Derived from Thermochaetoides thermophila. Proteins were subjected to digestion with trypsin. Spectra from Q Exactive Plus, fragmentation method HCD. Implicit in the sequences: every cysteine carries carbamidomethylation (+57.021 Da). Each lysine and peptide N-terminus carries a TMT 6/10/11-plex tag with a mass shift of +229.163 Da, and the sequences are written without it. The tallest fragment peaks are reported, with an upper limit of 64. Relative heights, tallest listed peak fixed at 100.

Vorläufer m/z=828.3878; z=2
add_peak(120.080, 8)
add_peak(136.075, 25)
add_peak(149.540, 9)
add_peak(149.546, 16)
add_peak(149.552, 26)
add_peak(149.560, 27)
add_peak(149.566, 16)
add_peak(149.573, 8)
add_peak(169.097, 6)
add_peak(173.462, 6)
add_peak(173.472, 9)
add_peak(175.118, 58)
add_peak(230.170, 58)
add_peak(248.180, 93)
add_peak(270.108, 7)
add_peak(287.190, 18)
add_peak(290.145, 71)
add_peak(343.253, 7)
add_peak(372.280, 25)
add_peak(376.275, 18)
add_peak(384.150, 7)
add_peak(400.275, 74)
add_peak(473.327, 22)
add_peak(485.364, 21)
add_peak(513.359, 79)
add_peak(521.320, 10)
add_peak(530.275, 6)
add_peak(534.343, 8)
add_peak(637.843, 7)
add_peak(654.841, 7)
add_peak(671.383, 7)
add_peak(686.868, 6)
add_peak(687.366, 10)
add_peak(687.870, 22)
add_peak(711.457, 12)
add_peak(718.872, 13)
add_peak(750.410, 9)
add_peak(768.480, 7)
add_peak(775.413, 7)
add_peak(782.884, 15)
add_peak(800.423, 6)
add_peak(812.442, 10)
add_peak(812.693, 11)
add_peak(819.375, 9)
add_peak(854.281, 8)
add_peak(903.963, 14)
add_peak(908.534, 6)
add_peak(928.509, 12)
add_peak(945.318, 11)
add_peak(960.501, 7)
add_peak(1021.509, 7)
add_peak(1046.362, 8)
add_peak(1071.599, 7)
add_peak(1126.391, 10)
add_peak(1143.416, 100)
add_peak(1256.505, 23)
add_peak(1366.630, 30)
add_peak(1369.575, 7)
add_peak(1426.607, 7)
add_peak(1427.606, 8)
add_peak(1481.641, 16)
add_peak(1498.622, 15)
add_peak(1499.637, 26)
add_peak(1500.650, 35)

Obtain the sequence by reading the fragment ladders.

The 2+ precursor at m/z 828.3878 corresponds to a neutral mass of 1654.761 Da.

y ions, from the C-terminus, starting at water plus a proton (19.018):
y1 175.118: +156.100 = R
y2 290.145: +115.027 = D
y(n) 945.318: +655.173 = a stretch that the mass alone does not identify
y(n) 1046.362: +101.044 = T
y(n) 1143.416: +97.054 = P
y(n) 1256.505: +113.089 = L/I
y(n) 1369.575: +113.070 = L/I
From the last y ion to the intact peptide (MH+): 286.19 = G with the terminal +229.16

b ions: N-terminus first, starting mass one proton (1.007):
b1 287.190: +286.183 = G with the terminal +229.16
b2 400.275: +113.085 = L/I
b3 513.359: +113.084 = L/I
b5 711.457: +198.098 = a gap that could be P + T
b6 768.480: +57.023 = G
b7 928.509: +160.029 = C(+57.02)
b(n) 1366.630: +438.121 = a stretch that the mass alone does not identify
Beyond the last b ion, up to the whole peptide (MH+, less water): 271.13 = a gap that could be D + R

Reading, N- to C-terminus: GLLPTGC<438.121>DR (unresolved stretches are given as masses). L stands for leucine or isoleucine, which have the same mass.

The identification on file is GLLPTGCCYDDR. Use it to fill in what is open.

Gap 438.121 -> C(cam)YD (438.121)
Peptide mass: 1654.765 Da (calculated).

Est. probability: 99%
Peaks accounted for: 136.075 [immonium Y], 175.118 [y1], 230.170 [whole tag], 287.190 [b1], 290.145 [y2], 372.280 [a2], 400.275 [b2], 485.364 [a3], 513.359 [b3], 711.457 [b5], 768.480 [b6], 819.375 [prec-H2O++], 928.509 [b7], 945.318 [y7], 1046.362 [y8], 1126.391 [y9-NH3], 1143.416 [y9], 1256.505 [y10], 1366.630 [b10], 1369.575 [y11]